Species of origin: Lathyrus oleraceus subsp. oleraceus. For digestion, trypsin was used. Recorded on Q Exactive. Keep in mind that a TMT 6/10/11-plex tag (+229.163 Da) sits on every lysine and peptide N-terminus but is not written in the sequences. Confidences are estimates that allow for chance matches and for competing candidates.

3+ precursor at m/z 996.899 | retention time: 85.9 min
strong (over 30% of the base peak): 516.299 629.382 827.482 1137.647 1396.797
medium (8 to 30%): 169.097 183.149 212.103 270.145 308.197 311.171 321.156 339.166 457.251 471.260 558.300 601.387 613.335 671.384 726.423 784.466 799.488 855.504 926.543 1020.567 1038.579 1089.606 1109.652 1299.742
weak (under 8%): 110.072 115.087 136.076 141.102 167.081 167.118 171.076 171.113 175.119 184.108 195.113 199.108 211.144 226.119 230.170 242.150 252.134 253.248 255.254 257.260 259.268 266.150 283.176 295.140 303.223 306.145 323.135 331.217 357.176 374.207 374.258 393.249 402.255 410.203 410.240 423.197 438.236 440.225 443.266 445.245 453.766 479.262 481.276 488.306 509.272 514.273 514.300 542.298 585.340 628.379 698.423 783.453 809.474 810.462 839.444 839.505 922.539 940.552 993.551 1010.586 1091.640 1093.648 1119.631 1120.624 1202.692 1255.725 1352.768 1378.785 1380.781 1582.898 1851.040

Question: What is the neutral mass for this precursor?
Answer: Multiplying (m/z − 1.00728) by 3 gives a neutral mass of 2987.675 Da.

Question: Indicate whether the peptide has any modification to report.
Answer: No, none.

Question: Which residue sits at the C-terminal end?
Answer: It is arginine (R).

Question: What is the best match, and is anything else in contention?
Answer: TANLPTPNVPATSVPPIYAALLTPQGR - firm

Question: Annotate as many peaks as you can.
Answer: {"175.119": "y1", "457.251": "y4", "558.300": "y5", "671.384": "y6", "784.466": "y7", "855.504": "y8", "926.543": "y9", "1089.606": "y10", "1202.692": "y11", "1299.742": "y12", "1396.797": "y13", "1582.898": "y15", "331.217": "b1", "402.255": "b2", "516.299": "b3", "629.382": "b4", "827.482": "b6", "1038.579": "b8", "1137.647": "b9", "440.225": "y4-NH3", "1378.785": "y13-H2O", "809.474": "b6-H2O", "810.462": "b6-NH3", "1020.567": "b8-H2O", "1119.631": "b9-H2O", "1120.624": "b9-NH3", "303.223": "a1", "374.258": "a2", "488.306": "a3", "601.387": "a4", "799.488": "a6", "1010.586": "a8", "1109.652": "a9", "141.102": "PA-CO internal", "167.118": "PP-CO internal", "169.097": "PA internal", "171.113": "PT-CO internal", "183.149": "LP-CO internal", "184.108": "PN-CO internal", "195.113": "PP internal", "199.108": "PT internal", "211.144": "LP internal", "212.103": "PN internal", "226.119": "PQ internal", "252.134": "PAT-H2O internal", "270.145": "PAT internal", "306.145": "YAA internal", "308.197": "PPI internal", "311.171": "PNV internal", "357.176": "PATS internal", "374.207": "PIY internal", "410.203": "PTPN internal", "445.245": "PIYA internal", "471.260": "PPIY internal", "479.262": "PNVPA internal", "509.272": "PTPNV internal", "542.298": "PPIYA internal", "613.335": "PPIYAA internal", "136.076": "imm(Y)", "230.170": "cleaved tag"}